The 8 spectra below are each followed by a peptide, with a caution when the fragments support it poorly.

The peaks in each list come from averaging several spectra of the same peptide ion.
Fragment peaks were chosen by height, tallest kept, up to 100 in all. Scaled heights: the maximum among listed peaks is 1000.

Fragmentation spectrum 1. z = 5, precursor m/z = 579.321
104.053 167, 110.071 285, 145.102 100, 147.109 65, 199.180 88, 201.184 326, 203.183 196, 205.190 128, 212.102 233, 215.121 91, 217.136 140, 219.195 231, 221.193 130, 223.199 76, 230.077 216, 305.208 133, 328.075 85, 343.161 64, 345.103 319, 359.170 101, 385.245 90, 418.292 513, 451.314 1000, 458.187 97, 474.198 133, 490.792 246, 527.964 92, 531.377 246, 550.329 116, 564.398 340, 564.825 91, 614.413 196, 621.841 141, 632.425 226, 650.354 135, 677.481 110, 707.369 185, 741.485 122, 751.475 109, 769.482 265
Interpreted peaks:
451.314	y1
564.398	y2
677.481	y3
418.292	b1
531.377	b2
632.425	b3
769.482	b4
385.245	b4(2+)
490.792	b6(2+)
621.841	b8(2+)
650.354	b9(2+)
707.369	b10(2+)
614.413	b3-H2O
751.475	b4-H2O
741.485	a4
212.102	PN internal
230.077	DN internal
343.161	LDN internal
345.103	DND internal
359.170	PNF internal
458.187	LDND internal
474.198	PNFN[+0.9840] internal
104.053	immonium M
110.071	immonium H
305.208	cleaved tag
Proposed peptides: {"[+304.2054]-IITHPNFN[+0.9840]GNTLDNDIMLIK[+304.2054]": "probable, 85%", "[+304.2054]-IITHPN[+0.9840]FNGNTLDNDIMLIK[+304.2054]": "outside chance, 10%"}
These differ only in where the modification sits.

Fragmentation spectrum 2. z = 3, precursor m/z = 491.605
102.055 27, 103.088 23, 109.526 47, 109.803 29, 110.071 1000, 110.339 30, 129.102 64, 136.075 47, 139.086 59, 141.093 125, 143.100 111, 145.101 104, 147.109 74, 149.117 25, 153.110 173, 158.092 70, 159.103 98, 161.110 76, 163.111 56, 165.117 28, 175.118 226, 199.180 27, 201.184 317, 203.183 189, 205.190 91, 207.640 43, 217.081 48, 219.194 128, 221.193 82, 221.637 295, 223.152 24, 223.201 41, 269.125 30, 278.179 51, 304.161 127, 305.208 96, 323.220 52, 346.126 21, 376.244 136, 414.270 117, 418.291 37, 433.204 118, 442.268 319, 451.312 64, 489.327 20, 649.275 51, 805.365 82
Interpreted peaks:
175.118	y1
304.161	y2
433.204	y3
649.275	y5
805.365	y7
269.125	y7(3+)
442.268	b1
221.637	b1(2+)
278.179	b2(2+)
158.092	y1-NH3
414.270	a1
217.081	TD internal
346.126	TDE internal
102.055	immonium E
110.071	immonium H
305.208	cleaved tag
Proposed peptides: {"[+304.2054]-HLLGVTDEER": "secure, 99%"}

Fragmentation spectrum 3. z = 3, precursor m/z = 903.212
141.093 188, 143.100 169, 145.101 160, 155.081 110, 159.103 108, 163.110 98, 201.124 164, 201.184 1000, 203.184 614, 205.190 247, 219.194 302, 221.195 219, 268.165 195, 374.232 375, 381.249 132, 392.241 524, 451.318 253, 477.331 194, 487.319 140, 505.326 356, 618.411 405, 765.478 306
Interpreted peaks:
451.318	y1
392.241	b1
505.326	b2
618.411	b3
765.478	b4
487.319	b2-H2O
477.331	a2
268.165	PGL internal
381.249	PGLL internal
Proposed peptides: {"[+304.2054]-SLLFIESADRPGLLVELVK[+304.2054]": "probable, 90%"}

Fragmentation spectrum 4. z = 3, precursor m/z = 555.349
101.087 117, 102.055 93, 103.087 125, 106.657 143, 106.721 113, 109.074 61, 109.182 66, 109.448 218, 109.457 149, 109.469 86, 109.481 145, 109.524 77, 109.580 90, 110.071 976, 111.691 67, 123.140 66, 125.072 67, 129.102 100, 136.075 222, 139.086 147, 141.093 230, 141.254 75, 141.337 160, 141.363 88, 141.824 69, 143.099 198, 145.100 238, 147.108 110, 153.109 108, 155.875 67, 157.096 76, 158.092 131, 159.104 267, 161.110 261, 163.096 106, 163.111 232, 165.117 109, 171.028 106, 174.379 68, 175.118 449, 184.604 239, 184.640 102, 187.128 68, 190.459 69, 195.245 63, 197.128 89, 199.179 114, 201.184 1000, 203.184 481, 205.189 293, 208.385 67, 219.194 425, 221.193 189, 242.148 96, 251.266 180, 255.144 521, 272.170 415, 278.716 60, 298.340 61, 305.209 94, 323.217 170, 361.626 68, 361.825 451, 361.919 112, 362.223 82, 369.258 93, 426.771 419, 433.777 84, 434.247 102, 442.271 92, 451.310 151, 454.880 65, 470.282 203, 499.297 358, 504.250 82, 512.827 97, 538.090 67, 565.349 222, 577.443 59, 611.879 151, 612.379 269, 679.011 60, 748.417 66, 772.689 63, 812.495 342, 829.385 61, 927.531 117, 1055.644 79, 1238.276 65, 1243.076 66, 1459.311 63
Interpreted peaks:
175.118	y1
272.170	y2
442.271	y4
499.297	y5
612.379	y6
812.495	y8
369.258	b1(2+)
426.771	b2(2+)
611.879	b6(2+)
158.092	y1-NH3
255.144	y2-NH3
242.148	IGA internal
305.209	cleaved tag
Proposed peptides: {"[+304.2054]-K[+304.2054]DSIIGAVPR": "secure, 99%"}

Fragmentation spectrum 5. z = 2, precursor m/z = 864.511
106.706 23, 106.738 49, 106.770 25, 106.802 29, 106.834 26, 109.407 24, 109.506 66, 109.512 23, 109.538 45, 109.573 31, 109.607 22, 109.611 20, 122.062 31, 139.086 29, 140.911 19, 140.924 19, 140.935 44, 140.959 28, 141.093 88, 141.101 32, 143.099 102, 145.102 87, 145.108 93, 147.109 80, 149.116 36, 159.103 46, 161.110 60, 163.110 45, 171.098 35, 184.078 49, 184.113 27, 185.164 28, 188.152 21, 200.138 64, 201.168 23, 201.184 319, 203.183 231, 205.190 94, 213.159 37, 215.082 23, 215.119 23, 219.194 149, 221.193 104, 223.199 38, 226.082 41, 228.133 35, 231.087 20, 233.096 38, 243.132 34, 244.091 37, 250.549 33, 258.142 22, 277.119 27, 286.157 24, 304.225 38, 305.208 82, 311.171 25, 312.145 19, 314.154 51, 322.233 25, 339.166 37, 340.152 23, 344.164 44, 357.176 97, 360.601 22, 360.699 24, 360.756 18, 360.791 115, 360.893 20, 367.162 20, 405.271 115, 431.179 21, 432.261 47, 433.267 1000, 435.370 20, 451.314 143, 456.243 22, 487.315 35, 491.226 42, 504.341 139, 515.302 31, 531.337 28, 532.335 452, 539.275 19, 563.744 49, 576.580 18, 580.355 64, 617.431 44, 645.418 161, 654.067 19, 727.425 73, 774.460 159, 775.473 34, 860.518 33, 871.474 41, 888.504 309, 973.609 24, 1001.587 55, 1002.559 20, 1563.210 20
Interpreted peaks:
451.314	y1
580.355	y2
727.425	y3
433.267	b1
532.335	b2
645.418	b3
774.460	b4
888.504	b5
1001.587	b6
871.474	b5-NH3
405.271	a1
504.341	a2
860.518	a5
185.164	VI-CO internal
200.138	NI-CO internal
213.159	VI internal
226.082	EN-H2O internal
228.133	NI internal
243.132	IE internal
244.091	EN internal
277.119	FE internal
339.166	IEN-H2O internal
357.176	IEN internal
456.243	VIEN internal
305.208	cleaved tag
775.473	b4 M+1
Proposed peptides: {"[+304.2054]-QVIENIFEK[+304.2054]": "secure, 99%"}

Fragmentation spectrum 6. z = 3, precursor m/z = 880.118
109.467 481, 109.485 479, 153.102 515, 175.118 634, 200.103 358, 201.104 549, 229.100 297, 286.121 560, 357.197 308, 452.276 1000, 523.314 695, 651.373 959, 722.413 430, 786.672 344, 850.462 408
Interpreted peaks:
175.118	y1
452.276	b1
523.314	b2
651.373	b3
722.413	b4
850.462	b5
200.103	AQ internal
201.104	PM-CO internal
229.100	PM internal
286.121	PMG internal
Proposed peptides: {"[+304.2054]-FAQAQNC[+57.0215]LLPMGVTSENVAQR": "probable, 90%"}

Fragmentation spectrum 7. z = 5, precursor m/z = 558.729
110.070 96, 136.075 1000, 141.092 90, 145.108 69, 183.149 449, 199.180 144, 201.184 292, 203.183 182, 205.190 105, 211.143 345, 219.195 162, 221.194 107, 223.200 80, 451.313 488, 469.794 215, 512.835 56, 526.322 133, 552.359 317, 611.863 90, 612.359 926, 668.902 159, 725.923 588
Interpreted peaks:
451.313	y1
552.359	y2
469.794	b4(2+)
612.359	b7(2+)
668.902	b8(2+)
725.923	b9(2+)
183.149	PL-CO internal
211.143	PL internal
136.075	immonium Y
Proposed peptides: {"[+304.2054]-K[+304.2054]SGGLGDLNYPLISDVTK[+304.2054]": "uncertain, 45%", "[+304.2054]-K[+304.2054]SGGLGDLNYPLVSDITK[+304.2054]": "uncertain, 45%"}
Another sequence also explains some of the peaks.

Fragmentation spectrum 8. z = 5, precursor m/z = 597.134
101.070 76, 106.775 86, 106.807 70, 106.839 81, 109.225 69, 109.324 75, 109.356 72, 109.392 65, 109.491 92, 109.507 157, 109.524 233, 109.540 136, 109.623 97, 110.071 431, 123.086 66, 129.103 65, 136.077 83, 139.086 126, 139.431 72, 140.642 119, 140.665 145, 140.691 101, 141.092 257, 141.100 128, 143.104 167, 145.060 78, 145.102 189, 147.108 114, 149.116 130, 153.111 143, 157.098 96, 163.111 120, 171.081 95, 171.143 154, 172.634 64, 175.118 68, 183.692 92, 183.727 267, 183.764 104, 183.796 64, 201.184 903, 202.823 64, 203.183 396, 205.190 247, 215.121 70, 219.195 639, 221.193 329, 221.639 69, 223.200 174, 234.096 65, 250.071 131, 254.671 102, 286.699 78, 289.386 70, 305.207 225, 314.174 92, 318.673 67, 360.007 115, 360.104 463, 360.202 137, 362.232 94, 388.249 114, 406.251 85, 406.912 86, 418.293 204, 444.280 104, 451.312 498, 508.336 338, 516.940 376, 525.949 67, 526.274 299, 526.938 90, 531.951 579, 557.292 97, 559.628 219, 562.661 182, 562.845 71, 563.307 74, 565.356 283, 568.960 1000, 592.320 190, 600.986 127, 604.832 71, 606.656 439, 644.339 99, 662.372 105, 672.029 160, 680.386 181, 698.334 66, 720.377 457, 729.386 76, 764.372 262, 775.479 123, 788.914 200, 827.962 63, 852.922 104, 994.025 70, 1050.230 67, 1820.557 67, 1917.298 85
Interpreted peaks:
451.312	y1
508.336	y2
254.671	y2(2+)
565.356	y3
406.251	b1
592.320	b3
764.372	b5
720.377	b9(2+)
788.914	b10(2+)
526.274	b10(3+)
852.922	b11(2+)
568.960	b11(3+)
606.656	b12(3+)
644.339	b13(3+)
662.372	y4-NH3
101.070	immonium Q
110.071	immonium H
305.207	cleaved tag
Proposed peptides: {"[+304.2054]-TADGDEGGK[+304.2054]HQLITATVNGGK[+304.2054]": "secure, 99%"}

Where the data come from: The sample was prepared from Arabidopsis thaliana. Ion dissociation was performed by HCD.